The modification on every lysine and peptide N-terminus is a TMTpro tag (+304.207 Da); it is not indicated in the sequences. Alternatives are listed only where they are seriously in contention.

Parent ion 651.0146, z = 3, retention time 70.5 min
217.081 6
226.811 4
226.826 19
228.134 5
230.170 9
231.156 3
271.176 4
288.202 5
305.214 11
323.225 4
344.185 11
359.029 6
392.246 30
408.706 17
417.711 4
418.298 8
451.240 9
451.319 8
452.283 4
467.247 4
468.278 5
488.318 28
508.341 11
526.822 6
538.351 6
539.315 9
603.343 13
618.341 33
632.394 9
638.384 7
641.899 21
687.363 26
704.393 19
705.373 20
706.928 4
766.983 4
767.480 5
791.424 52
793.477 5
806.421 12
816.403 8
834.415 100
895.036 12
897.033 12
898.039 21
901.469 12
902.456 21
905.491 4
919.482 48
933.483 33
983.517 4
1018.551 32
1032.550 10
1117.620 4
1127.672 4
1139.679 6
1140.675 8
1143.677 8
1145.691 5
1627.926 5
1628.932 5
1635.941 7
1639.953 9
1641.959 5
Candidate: SPESEVVQSTDSILR [confident]
Formula: C76[13C]7H140N20[15N]2O31 | Theoretical neutral mass: 1950.0230 Da | Precursor error: -0.5 ppm | Share of listed intensity explained: 66% | Bonds covered: 11 of 14 | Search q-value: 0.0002 | From protein: histidine kinase (Bd3126, Q6MIM8) | Species: Bdellovibrio bacteriovorus
Fragment ions: 834.415 [b5+], 791.424 [y7+], 919.482 [y8+], 933.483 [b6+], 618.341 [b3+], 1018.551 [y9+], 392.246 [b1+], 488.318 [y4+], 687.363 [b4-H2O+], 902.456 [y8-NH3+], 705.373 [b4+], 704.393 [y6+], 603.343 [y5+], 901.469 [y8-H2O+], 806.421 [a5+], 305.214 [intact tag], 344.185 [y6-NH3++], 1032.550 [b7+], 451.240 [y8-H2O++], 816.403 [b5-H2O+], 217.081 [int. ES], 288.202 [y2+], 228.134 [int. VQ], 905.491 [a6+], 1117.620 [y10+], 271.176 [y2-NH3+]

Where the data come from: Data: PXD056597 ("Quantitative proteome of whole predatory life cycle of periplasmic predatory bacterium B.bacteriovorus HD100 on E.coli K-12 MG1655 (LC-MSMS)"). Organism: Bdellovibrio bacteriovorus HD100. Recorded for this sample: strain: HD100 and K-12 MG1655; material: cell pellet; genotype: wild type; medium: Ca/HEPES buffer. The digestion used trypsin. Tandem mass spectra were obtained on Orbitrap Fusion Lumos.